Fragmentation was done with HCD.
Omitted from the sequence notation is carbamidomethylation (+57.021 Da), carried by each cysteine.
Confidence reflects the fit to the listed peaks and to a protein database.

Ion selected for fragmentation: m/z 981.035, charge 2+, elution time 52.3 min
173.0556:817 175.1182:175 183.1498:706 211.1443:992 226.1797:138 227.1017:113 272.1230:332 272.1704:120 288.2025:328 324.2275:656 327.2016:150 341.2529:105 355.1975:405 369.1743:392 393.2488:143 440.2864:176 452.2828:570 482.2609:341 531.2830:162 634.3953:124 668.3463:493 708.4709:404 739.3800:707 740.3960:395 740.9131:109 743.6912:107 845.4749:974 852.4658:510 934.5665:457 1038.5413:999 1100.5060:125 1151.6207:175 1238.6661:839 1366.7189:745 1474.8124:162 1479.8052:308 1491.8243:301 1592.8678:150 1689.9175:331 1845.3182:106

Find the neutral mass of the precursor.
Applying (m/z − 1.00728) × 2 yields 1960.055 Da.

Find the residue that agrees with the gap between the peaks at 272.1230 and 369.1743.
It works out to 97.0513, which fits proline (P) (residue mass 97.0528).

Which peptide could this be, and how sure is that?
[Carbamyl]-EVPLLQSLWLAHNEIR (near certain, 99%)

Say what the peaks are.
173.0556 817 b1+
175.1182 175 y1+
183.1498 706 int. PL-CO
211.1443 992 int. PL
226.1797 138 unassigned
227.1017 113 unassigned
272.1230 332 b2+
272.1704 120 unassigned
288.2025 328 y2+
324.2275 656 int. PLL
327.2016 150 unassigned
341.2529 105 unassigned
355.1975 405 unassigned
369.1743 392 b3+
393.2488 143 unassigned
440.2864 176 unassigned
452.2828 570 int. PLLQ
482.2609 341 b4+
531.2830 162 y4+
634.3953 124 unassigned
668.3463 493 y5+
708.4709 404 unassigned
739.3800 707 y6+
740.3960 395 y12++
740.9131 109 unassigned
743.6912 107 unassigned
845.4749 974 y14++
852.4658 510 y7+
934.5665 457 unassigned
1038.5413 999 y8+
1100.5060 125 unassigned
1151.6207 175 y9+
1238.6661 839 y10+
1366.7189 745 y11+
1474.8124 162 unassigned
1479.8052 308 y12+
1491.8243 301 unassigned
1592.8678 150 y13+
1689.9175 331 y14+
1845.3182 106 unassigned

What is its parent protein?
Immunoglobulin superfamily containing leucine-rich repeat protein (ISLR, O14498), residues 72 to 87.

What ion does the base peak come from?
What appears at m/z 1038.5413 is y8+, namely the last 8 residues (WLAHNEIR), charge 1+.